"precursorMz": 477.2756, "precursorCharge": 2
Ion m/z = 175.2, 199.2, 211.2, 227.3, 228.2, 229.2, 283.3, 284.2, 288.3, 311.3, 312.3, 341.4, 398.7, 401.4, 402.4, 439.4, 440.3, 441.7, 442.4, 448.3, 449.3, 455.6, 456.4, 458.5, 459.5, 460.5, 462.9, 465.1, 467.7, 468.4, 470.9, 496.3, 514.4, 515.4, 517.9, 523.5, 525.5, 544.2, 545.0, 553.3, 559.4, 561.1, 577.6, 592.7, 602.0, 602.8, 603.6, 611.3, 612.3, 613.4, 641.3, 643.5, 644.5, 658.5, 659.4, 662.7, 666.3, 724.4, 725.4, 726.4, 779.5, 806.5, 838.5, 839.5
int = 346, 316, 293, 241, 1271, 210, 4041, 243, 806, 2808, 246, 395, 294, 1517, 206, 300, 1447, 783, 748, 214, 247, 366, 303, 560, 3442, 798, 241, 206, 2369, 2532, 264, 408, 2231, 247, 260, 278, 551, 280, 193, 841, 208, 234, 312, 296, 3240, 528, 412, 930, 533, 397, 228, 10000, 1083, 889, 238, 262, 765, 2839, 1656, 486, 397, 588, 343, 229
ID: FYEILIR, probability 99%
PTMs: none; Elemental formula: C47H72N10O11; Calculated monoisotopic mass: 952.5382 Da; Mass error: -1.6 ppm; Matched intensity: 49%; Observed mass: 952.537 Da; Order not fixed by the main ion series: none
Annotation: 175.2 [y1] | 288.3 [y2] | 401.4 [y3] | 514.4 [y4] | 643.5 [y5] | 806.5 [y6] | 311.3 [b2] | 440.3 [b3] | 553.3 [b4] | 666.3 [b5] | 779.5 [b6] | 283.3 [a2] | 468.4 [precursor-H2O^2] | 402.4 [y3+i] | 515.4 [y4+i] | 644.5 [y5+i]

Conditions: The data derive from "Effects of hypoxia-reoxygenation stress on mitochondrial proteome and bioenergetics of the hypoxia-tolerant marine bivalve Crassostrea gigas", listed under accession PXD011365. Origin (species): Magallana gigas. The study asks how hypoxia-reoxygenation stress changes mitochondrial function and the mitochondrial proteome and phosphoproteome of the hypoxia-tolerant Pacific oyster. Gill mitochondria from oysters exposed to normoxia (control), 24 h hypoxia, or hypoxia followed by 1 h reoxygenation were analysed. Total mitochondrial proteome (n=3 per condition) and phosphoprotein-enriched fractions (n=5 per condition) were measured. The digest was prepared with trypsin. Fragments were measured at unit resolution, so match them within 0.5 m/z.